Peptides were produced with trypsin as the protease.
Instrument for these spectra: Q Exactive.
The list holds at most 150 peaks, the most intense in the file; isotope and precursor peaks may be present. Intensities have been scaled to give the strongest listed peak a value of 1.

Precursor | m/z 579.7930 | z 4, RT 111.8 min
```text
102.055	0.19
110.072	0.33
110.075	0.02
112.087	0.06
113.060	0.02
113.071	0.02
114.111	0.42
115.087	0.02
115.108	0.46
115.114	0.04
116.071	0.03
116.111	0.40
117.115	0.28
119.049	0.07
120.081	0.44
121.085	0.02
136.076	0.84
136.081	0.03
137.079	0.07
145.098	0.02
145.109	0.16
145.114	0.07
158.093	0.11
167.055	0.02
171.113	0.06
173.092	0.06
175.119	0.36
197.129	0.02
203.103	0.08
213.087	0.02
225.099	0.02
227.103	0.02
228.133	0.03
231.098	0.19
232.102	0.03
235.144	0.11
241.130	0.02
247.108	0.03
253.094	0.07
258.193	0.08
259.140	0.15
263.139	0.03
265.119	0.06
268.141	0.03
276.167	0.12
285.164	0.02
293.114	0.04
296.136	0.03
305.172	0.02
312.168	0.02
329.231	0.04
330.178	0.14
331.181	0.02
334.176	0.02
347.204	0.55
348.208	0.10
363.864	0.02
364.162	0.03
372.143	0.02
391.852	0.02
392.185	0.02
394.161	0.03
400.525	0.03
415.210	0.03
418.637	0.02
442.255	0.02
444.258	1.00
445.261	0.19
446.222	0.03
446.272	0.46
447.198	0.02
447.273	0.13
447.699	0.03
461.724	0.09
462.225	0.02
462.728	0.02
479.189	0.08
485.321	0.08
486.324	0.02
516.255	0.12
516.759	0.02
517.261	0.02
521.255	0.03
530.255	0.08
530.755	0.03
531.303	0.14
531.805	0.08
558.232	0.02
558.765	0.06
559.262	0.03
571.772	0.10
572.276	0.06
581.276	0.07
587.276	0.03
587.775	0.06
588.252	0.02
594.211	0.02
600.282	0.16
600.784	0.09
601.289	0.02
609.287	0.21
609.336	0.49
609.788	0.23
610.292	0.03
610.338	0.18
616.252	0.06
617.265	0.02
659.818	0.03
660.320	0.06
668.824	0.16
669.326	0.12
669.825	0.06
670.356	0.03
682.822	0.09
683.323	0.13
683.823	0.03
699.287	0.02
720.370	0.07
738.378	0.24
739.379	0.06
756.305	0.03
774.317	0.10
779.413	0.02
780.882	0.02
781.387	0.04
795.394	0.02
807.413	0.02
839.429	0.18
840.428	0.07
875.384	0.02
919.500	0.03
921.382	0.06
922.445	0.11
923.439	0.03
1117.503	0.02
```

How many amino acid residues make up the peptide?
The peptide has 19 residues.

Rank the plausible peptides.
{"[iTRAQ4plex]-IADPEHDHTGFLTEYVATR": "99%"}

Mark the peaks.
175.119 y1+, 276.167 y2+, 347.204 y3+, 446.272 y4+, 609.336 y5+, 305.172 y5++, 738.378 y6+, 839.429 y7+, 258.193 b1+, 329.231 b2+, 444.258 b3+, 670.356 b5+, 807.413 b6+, 922.445 b7+, 461.724 b7++, 530.255 b8++, 609.287 b10++, 682.822 b11++, 158.093 y1-NH3+, 259.140 y2-NH3+, 330.178 y3-NH3+, 720.370 y6-H2O+, 571.772 b9-H2O++, 600.282 b10-H2O++, 780.882 b13-H2O++, 779.413 a6+, 145.098 AT-CO internal, 171.113 VA internal, 173.092 AT internal, 203.103 TE-CO internal, 213.087 DP internal, 225.099 HD-CO internal, 227.103 PE internal, 231.098 TE internal, 235.144 YV-CO internal, 253.094 HD internal, 263.139 YV internal, 265.119 EY-CO internal, 293.114 EY internal, 296.136 HTG internal, 334.176 YVA internal, 364.162 PEH internal, 392.185 EYV internal, 394.161 TEY internal, 479.189 DPEH internal, 616.252 PEHDH internal, 102.055 imm E, 110.072 imm H, 112.087 imm R-NH3, 120.081 imm F, 136.076 imm Y, 145.109 intact tag, 114.111 tag reporter, 115.108 tag reporter, 115.114 tag reporter, 116.111 tag reporter, 117.115 tag reporter, 121.085 imm F isotope, 137.079 imm Y isotope, 232.102 TE internal isotope, 331.181 y3-NH3+ isotope, 348.208 y3+ isotope, 445.261 b3+ isotope, 447.273 y4+ isotope, 462.225 b7++ isotope, 462.728 b7++ 2nd isotope, 530.755 b8++ isotope, 572.276 b9-H2O++ isotope, 600.784 b10-H2O++ isotope, 601.289 b10-H2O++ 2nd isotope, 609.788 b10++ isotope, 610.292 b10++ 2nd isotope, 610.338 y5+ isotope, 683.323 b11++ isotope, 683.823 b11++ 2nd isotope, 739.379 y6+ isotope, 781.387 b13-H2O++ isotope, 840.428 y7+ isotope

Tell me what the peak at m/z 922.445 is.
The ion b7+ gives the peak at m/z 922.445; it corresponds to the first 7 residues (IADPEHD), charge 1+.